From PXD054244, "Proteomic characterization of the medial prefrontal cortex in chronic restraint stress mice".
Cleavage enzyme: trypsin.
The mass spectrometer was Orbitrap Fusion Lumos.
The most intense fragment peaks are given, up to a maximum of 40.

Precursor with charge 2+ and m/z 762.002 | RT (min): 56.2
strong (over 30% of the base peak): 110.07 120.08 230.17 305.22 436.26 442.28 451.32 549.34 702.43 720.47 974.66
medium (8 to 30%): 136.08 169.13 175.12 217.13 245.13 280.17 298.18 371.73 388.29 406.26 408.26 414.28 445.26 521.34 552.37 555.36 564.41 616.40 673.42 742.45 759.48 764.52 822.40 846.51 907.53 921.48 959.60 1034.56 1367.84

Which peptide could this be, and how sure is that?
(+304.21)-MLPLSLLK(+304.21)
Est. probability: 0.99

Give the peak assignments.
{"451.32": "y1+", "564.41": "y2+", "764.52": "y4+", "974.66": "y6+", "436.26": "b1+", "549.34": "b2+", "759.48": "b4+", "846.51": "b5+", "959.60": "b6+", "408.26": "a1+", "521.34": "a2+", "280.17": "internal PLS-H2O", "298.18": "internal PLS", "305.22": "whole tag"}

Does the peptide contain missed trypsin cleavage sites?
No, none.

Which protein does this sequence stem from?
U6 snRNA-associated Sm-like protein LSm4 (Lsm4, Q9QXA5), residues 1 to 8.